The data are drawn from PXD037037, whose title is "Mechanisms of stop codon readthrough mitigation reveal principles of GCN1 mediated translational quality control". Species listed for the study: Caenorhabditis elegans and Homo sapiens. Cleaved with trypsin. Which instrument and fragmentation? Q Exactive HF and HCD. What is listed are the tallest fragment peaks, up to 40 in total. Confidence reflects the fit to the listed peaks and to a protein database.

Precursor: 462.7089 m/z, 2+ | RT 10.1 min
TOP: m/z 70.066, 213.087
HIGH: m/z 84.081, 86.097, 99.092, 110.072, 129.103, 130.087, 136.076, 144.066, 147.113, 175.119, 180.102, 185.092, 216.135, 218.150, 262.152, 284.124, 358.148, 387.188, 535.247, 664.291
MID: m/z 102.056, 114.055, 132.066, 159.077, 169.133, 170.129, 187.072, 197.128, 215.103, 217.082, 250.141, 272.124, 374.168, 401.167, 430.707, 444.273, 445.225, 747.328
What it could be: {"LM[Oxidation]ESGESR": "very strong"}
Theoretical neutral mass: 923.4018 Da | Intensity explained: 20% | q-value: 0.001 | Neutral mass: 923.403 Da | Residues whose order the peaks leave open: L1-M2, S4-E6
Fragment ions: {"86.097": "immonium L/I", "102.056": "immonium E", "175.119": "y1", "197.128": "b2-64", "262.152": "y2", "374.168": "y3-17", "430.707": "prec-64(2+)", "535.247": "y5", "664.291": "y6", "747.328": "y7-64"}